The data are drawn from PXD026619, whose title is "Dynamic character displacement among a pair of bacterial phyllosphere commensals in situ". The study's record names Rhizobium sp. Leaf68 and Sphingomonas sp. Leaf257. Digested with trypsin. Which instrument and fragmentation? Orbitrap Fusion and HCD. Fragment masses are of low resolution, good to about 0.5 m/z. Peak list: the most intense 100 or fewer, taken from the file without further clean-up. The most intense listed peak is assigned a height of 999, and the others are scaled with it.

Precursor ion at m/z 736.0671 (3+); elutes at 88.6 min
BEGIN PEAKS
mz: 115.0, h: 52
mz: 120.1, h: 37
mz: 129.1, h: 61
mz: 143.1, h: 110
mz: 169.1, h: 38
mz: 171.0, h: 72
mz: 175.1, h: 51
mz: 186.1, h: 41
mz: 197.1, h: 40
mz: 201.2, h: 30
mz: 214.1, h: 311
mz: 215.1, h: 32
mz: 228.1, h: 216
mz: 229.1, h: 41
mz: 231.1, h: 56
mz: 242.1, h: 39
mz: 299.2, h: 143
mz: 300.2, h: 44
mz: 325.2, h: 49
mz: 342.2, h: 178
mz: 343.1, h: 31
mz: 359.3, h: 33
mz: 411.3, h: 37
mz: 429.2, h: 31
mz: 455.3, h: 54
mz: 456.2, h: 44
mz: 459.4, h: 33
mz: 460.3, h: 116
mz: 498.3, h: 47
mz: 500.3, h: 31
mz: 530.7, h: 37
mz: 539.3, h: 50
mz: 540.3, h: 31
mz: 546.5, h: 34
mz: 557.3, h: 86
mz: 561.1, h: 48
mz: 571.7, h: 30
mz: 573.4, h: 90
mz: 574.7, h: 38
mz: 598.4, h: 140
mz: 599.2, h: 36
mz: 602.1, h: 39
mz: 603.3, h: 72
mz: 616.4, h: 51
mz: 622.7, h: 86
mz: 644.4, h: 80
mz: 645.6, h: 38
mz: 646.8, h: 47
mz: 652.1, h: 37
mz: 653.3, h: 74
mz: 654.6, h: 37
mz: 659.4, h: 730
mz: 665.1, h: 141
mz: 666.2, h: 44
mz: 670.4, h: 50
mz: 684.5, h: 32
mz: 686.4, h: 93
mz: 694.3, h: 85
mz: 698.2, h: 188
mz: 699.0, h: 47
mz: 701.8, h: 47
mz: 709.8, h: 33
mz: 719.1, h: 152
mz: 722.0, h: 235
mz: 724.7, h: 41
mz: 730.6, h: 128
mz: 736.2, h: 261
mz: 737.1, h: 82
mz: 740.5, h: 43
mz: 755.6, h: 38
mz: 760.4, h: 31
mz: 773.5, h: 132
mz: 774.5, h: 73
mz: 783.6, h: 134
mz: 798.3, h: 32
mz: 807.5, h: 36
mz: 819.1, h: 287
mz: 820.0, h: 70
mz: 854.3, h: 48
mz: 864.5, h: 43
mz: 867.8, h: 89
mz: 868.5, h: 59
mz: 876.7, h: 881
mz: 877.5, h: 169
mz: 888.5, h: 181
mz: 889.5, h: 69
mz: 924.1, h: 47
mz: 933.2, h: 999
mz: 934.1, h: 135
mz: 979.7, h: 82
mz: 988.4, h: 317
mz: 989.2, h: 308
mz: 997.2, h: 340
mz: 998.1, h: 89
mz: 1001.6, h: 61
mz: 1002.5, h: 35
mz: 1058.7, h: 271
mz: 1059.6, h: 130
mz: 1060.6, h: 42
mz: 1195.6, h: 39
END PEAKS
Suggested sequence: (carb)-AVQIDAEKLHGIDEAITLAR
Assignment confidence: 85%
Formula: C95H160N28O32 | Theoretical neutral mass: 2205.1753 Da | Mass error: +1.9 ppm | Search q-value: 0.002 | Order taken from the database: K8-L9, L18-A19
Fragment ions:
* 115.0 = b1+
* 175.1 = y1+
* 214.1 = b2+
* 228.1 = y2-H2O+ or b4++
* 325.2 = b3-NH3+
* 342.2 = b3+
* 359.3 = y3+
* 455.3 = b4+
* 460.3 = y4+
* 573.4 = y5+
* 598.4 = y11++
* 603.3 = b11++
* 622.7 = y17+++
* 644.4 = y6+
* 645.6 = y6+ iso1
* 665.1 = y18+++
* 698.2 = y19+++
* 719.1 = y13++
* 773.5 = y7+
* 774.5 = y7+ iso1
* 783.6 = y14++
* 819.1 = y15++
* 876.7 = y16++
* 888.5 = y8+
* 889.5 = y8+ iso1
* 933.2 = y17++
* 997.2 = y18++
* 1001.6 = y9+
* 1002.5 = y9+ iso1
* 1058.7 = y10+
* 1059.6 = y10+ iso1
* 1195.6 = y11+